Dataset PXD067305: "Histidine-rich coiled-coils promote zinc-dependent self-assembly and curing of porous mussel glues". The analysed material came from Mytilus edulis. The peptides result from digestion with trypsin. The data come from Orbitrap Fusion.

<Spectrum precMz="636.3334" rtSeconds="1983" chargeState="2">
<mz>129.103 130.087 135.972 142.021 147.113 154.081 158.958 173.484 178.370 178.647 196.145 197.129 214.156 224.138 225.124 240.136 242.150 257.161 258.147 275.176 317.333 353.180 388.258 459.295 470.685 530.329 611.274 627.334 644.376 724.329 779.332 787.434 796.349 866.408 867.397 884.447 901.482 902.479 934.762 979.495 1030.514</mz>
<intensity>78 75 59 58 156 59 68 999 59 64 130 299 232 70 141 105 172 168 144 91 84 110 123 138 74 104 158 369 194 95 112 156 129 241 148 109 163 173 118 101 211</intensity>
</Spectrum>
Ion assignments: y1 (147.11), y2 (275.18), y3 (388.26), y4 (459.30), y5 (530.33), y6 (644.38), y7 (787.43), y8 (901.48), y9 (1030.51), b2 (242.15), y1-18 (129.10), y1-17 (130.09), y2-18 (257.16), y2-17 (258.15), y8-17 (884.45), b2-18 (224.14), b2-17 (225.12), b3-18 (353.18), b5-17 (611.27), b6-18 (724.33), b7-17 (796.35), b8-18 (866.41), b8-17 (867.40), b9-18 (979.50), a2 (214.16), p-18^2 (627.33), y8+i (902.48)
Proposed sequence: QLENE(me)NAALQK [fairly confident, 90%]
Modified residues: methylation on E5; Calculated monoisotopic mass: 1270.6517 Da; Cleavages seen: 9 of 10; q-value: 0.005; Organism: Mytilus edulis; Measured neutral mass: 1270.652 Da; Order not shown by the fragments: Q1-L2